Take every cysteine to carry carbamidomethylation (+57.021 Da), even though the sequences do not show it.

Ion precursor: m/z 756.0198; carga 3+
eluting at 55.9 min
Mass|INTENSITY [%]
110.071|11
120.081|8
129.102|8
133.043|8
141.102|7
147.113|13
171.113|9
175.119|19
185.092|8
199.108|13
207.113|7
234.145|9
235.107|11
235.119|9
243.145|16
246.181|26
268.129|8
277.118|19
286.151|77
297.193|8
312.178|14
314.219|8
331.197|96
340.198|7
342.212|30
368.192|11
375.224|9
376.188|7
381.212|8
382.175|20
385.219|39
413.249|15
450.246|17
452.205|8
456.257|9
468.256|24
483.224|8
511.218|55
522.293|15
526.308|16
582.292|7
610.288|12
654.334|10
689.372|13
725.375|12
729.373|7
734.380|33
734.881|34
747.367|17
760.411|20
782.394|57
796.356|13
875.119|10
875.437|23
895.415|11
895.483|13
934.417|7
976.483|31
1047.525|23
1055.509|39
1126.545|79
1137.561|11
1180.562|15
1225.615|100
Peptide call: TPSLAETGSSCQATDAYTLHR, almost certain, 99%
Mods: only the fixed ones; Monoisotopic mass: 2265.0332 Da; Precursor mass error: +1.9 ppm; Explained intensity: 17%; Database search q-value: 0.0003; Protein: Transcription factor, component of CCR4 transcriptional complex (A0A0F7SLA0); Location: 249-269; Protein's organism: Phaffia rhodozyma; Precursor neutral mass: 2265.038 Da; Order not fixed by the main ion series: T1-P2, S3-L4, A5-Q12, T18-L19
Fragment assignments:
175.119 y1+
312.178 y2+
526.308 y4+
689.372 y5+
760.411 y6+
875.437 y7+
976.483 y8+
1047.525 y9+
934.417 y17++
199.108 b2+
268.129 b3-H2O+
381.212 b4-H2O+
171.113 a2+
110.071 imm H
133.043 imm C(cam)

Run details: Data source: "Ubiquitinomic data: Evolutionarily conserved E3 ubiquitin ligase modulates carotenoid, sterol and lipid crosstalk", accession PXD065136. Taxonomy: Phaffia rhodozyma. Recorded for this sample: strain: CBS 6938; material: cells; time: 12 h culture; extract: K-ε-GG ubiquitin remnant peptide enrichment. The proteins had been digested by trypsin. Acquisition: HCD on Q Exactive HF-X.